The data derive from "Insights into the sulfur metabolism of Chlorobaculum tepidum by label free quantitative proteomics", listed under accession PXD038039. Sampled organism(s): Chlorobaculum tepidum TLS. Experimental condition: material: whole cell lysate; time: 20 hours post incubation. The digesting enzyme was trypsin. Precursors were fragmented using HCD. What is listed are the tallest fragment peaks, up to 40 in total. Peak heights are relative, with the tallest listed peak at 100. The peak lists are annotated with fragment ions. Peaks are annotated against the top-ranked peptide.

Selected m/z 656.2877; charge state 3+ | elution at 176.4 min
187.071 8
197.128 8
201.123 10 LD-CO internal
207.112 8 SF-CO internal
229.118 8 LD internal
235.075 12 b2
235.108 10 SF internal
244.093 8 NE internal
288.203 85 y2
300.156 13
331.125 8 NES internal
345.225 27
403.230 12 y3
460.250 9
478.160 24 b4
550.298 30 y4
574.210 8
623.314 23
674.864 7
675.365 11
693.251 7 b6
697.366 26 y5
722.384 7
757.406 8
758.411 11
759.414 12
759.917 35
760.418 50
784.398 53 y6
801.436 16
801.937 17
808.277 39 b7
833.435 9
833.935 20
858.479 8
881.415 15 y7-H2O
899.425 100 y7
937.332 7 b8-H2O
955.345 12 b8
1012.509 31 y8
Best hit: SM[+15.9949]NESQDFLDSFFDLR
Certainty: 0.99
Mods: oxidation on M2
Molecular formula: C85H123N21O31S
Share of listed intensity explained: 62%
Organism: Chlorobaculum tepidum
Observed mass: 1965.841 Da
Apparently also in the isolation window: ADLM[+15.9949]GIIREDLVYDLGR, charge 3, m/z 655.68; its peaks: b2 187.071, b3 300.156, y3 345.225, y4 460.250, y5 623.314, y6 722.384